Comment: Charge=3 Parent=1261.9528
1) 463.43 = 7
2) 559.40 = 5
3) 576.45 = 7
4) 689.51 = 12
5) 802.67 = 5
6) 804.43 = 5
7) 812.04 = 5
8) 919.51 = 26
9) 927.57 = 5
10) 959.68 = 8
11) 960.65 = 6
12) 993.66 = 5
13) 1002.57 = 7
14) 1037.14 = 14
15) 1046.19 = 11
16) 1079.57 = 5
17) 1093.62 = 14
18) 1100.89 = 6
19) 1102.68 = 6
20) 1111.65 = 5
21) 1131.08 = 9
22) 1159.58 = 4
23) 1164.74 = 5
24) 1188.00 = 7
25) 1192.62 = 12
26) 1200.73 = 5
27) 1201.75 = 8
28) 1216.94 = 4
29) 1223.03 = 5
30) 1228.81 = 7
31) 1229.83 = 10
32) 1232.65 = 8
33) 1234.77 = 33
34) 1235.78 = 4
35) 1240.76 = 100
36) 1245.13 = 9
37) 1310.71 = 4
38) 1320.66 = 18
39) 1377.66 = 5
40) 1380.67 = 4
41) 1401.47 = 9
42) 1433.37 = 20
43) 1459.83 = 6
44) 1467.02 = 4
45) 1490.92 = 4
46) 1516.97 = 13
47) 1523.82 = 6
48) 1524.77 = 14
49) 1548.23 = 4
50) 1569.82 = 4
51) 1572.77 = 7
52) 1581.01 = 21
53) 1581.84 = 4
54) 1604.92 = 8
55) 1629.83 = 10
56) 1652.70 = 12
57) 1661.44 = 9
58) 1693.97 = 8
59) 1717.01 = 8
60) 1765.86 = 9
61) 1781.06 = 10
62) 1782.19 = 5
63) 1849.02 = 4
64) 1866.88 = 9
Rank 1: [TMT6plex]-ES[Dehydrated]ESC[Carbamidomethyl]DC[Carbamidomethyl]LQGFQLTHSLGGGTGSGM[Oxidation]GTLLISK[TMT6plex]
Probability correct: 30%
Other possibilities: [TMT6plex]-ESES[Dehydrated]C[Carbamidomethyl]DC[Carbamidomethyl]LQGFQLTHSLGGGTGSGM[Oxidation]GTLLISK[TMT6plex], probability 15%; [TMT6plex]-E[Dehydrated]SESC[Carbamidomethyl]DC[Carbamidomethyl]LQGFQLTHSLGGGTGSGM[Oxidation]GTLLISK[TMT6plex], probability 15%; [TMT6plex]-ESE[Dehydrated]SC[Carbamidomethyl]DC[Carbamidomethyl]LQGFQLTHSLGGGTGSGM[Oxidation]GTLLISK[TMT6plex], probability 15%
Precursor neutral mass: 3782.837 Da
Fragment matches, assuming the first: 1234.77 y10-NH3 | 919.51 b6 | 1581.01 y15 | 1433.37 y26^2 | 1320.66 b9 | 1037.14 b16-H2O^2 | 1093.62 b17-H2O^2 | 1524.77 b11 | 1652.70 b12 | 689.51 y4 | 1192.62 b8 | 1046.19 b16^2 | 1781.06 y17 | 1229.83 b21-H2O^2 | 1866.88 b14 | 1661.44 b30^2 | 1131.08 b18^2 or y21^2 | 1765.86 b13 | 959.68 y18^2 | 1232.65 y23^2 | 1604.92 b29^2 | 1693.97 y16 | 463.43 y2 | 576.45 y3 | 1002.57 b15^2 | 1102.68 b17^2 | 1523.82 y14 | 1164.74 y9 | 1377.66 b10 | 804.43 b5 | 1782.19 y17 isotope | 1079.57 b7 | 559.40 y3-NH3 | 802.67 y5 | 1581.84 y15 isotope | 1467.02 y13 | 1235.78 y10-NH3 isotope | 1490.92 y27^2 | 1159.58 b19^2 | 1310.71 b23^2 | 1548.23 b28^2

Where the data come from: Sample from Homo sapiens. Recorded for this sample: run type: fraction series; strain: Jurkat; material: cells; health: T-cell acute lymphoblastic leukemia cell line; time: 4 hours; tmt channels: vehicle (DMSO) x3, ALV1 1 µM, ALV2 1 µM; fraction: 17. The digesting enzyme was trypsin. Fragment spectra were generated by CID and measured on Orbitrap Fusion Lumos. Low-resolution MS/MS; allow 0.5 m/z on fragment masses.